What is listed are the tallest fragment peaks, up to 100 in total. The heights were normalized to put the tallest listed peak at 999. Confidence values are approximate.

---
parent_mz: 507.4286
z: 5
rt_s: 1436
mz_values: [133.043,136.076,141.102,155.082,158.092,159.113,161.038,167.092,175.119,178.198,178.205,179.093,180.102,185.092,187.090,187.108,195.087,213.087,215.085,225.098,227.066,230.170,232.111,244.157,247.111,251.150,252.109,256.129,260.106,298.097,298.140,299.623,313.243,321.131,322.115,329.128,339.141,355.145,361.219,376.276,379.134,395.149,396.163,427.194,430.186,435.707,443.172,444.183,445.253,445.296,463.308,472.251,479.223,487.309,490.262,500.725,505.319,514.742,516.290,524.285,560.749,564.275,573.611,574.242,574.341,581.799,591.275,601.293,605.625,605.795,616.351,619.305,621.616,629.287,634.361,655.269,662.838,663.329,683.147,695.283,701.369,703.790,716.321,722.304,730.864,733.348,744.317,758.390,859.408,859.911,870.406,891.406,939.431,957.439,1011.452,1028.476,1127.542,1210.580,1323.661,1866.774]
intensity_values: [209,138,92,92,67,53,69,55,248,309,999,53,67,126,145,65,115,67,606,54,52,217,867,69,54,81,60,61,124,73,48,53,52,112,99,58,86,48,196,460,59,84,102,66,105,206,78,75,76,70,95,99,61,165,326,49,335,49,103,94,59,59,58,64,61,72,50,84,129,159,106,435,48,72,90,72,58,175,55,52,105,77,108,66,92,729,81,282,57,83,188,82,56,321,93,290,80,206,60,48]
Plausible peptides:
- C(cam)VSNHGPPC(cam)HLM(ox)VASHNEESVR: 90%
Chemical formula: C102H161N35O35S3
Calculated mass: 2532.1056 Da
Error: +0.4 ppm
Share of listed intensity explained: 51%
Bonds covered: 12 of 21
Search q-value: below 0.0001
Precursor neutral mass: 2532.107 Da
Order not fixed by the main ion series: C1-V2, S3-H5, G6-P7, P8-M12, S20-V21
Fragment annotation: y1 175.119 | y3 361.219 | y4 490.262 | y5 619.305 | y6 733.348 | y7 870.406 | y7++ 435.707 | y8 957.439 | y8++ 479.223 | y9 1028.476 | y9++ 514.742 | y10 1127.542 | y10++ 564.275 | y15++ 891.406 | b2 260.106 | b5++ 299.623 | b12++ 703.790 | y1-NH3 158.092 | y4-H2O 472.251 | y5-H2O 601.293 | y6-NH3 716.321 | y7-NH3++ 427.194 | y8-H2O 939.431 | y9-NH3 1011.452 | y11-CH4SO 1210.580 | y12-CH4SO 1323.661 | y15-CH4SO++ 859.408 | b3-H2O 329.128 | b4-H2O 443.172 | b12-NH3++ 695.283 | b13-H2O++ 744.317 | a1 133.043 | a2 232.111 | int(GP) 155.082 | int(VS-CO) 159.113 | int(HG-CO) 167.092 | int(VS) 187.108 | int(HG) 195.087 | int(SH) 225.098 | int(M(ox)V) 247.111 | int(HL) 251.150 | int(NH) 252.109 | int(C(cam)H) 298.097 | int(SNH-H2O) 321.131 | int(SNH) 339.141 | int(PPC(cam)) 355.145 | int(PC(cam)H) 395.149 | int(SNHG) 396.163 | int(PC(cam)HLM(ox)) 655.269 | y15-CH4SO++ isotope 859.911

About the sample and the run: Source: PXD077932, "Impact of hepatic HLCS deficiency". The sample was sourced from Mus musculus. Protease for the digest: trypsin. Fragment spectra were generated by HCD and measured on Orbitrap Fusion Lumos.